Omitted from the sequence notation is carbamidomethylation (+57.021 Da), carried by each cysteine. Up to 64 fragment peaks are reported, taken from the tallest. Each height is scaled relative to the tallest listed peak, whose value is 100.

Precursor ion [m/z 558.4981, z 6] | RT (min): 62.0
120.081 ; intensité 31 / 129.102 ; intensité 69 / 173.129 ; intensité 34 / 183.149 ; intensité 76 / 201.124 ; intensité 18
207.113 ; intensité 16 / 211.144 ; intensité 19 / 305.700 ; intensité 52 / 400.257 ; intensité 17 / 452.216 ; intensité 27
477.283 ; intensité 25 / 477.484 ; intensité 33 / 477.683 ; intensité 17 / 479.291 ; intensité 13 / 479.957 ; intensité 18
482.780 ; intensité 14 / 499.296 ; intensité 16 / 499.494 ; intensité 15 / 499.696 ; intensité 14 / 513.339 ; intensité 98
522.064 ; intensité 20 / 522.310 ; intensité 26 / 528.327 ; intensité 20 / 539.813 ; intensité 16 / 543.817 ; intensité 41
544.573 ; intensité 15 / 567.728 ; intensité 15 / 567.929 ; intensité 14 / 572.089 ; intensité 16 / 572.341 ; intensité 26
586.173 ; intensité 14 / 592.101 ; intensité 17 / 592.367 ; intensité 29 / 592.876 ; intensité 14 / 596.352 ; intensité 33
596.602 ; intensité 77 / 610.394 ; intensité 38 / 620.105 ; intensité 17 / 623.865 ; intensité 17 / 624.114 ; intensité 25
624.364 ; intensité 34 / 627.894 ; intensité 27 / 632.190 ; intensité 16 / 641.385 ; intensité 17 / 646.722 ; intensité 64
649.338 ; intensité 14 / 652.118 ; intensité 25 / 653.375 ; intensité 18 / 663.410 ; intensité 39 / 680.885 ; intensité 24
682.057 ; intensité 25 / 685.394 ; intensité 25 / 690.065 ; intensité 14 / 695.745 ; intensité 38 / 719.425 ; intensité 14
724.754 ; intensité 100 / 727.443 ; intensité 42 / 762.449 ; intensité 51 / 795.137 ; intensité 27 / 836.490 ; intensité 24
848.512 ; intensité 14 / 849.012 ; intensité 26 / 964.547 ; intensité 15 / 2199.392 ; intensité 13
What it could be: {"SLKIAPPEQPLSFGGKNKQAAGSKKVAGRPRK": "good"}
Mods: none | Calculated mass: 3344.9157 Da | Precursor error: +8.7 ppm | Matched intensity: 51% | From protein: Retinoblastoma-binding protein 5 homolog isoform X1 (LOC113497260, A0A7E5VW76) | Protein's organism: Trichoplusia ni | Observed mass: 3344.945 Da | Termini: one end was not made by the enzyme | Residues whose order the peaks leave open: S1-L2, K3-A5, P7-E8, G14-K16, N17-K18, A21-K32
Fragment annotation: 120.08 = imm F, 129.10 = y1-H2O, 173.13 = a2, 183.15 = int(PL-CO), 201.12 = b2, 211.14 = int(PL), 305.70 = b6 2+, 452.22 = int(PPEQ), 482.78 = b9 2+, 499.30 = int(KNKQ), 513.34 = b5, 610.39 = b6, 627.89 = y12 2+, 646.72 = y19 3+, 663.41 = y13 2+, 695.75 = y20 3+, 724.75 = y21 3+, 727.44 = y14 2+, 762.45 = y22 3+, 836.49 = b8, 848.51 = y16 2+, 849.01 = y16 2+ isotope, 964.55 = b9

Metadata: Sample species: Trichoplusia ni. Recorded for this sample: strain: High Five cells; material: purified recombinant human UBR4/KCMF1/CALM1 complex with copurified insect proteins; extract: HisTrap affinity and size-exclusion purification. Protease: Asp-N. Instrument used: Orbitrap Exploris 480. Fragmentation used: HCD.